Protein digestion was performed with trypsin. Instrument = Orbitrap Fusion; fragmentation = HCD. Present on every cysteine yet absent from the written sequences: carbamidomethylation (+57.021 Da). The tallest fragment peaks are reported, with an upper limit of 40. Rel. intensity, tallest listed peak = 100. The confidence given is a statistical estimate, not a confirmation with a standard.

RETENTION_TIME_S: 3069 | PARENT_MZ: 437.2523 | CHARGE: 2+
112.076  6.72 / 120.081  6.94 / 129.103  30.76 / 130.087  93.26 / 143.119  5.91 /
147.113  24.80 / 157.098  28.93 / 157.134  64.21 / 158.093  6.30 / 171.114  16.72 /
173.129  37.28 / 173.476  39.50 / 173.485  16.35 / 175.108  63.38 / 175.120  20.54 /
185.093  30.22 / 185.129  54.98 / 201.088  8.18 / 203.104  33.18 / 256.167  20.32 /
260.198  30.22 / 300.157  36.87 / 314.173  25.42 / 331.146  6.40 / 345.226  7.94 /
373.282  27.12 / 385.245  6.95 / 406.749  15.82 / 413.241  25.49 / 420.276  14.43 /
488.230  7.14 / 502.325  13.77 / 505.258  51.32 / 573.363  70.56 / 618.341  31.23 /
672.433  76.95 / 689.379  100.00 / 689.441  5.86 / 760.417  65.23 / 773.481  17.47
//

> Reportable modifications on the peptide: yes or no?
Negative.

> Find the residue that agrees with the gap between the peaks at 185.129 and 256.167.
Gap: 71.038 | Match: alanine (A) | Residue mass: 71.037

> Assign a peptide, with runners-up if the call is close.
LAALCGLR (secure, 99%)

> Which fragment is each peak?
157.134,a(2)
158.093,y(1)-17
175.120,y(1)
185.129,b(2)
256.167,b(3)
331.146,internal LCG
345.226,y(3)
488.230,y(4)-17
505.258,y(4)
618.341,y(5)
689.379,y(6)
760.417,y(7)
Apparently also in the isolation window: TTVAELLK (2+), giving y(1) 147.113, b(2) 203.104, y(2) 260.198, y(3) 373.282, y(4) 502.325, y(5) 573.363, y(6) 672.433, y(7) 773.481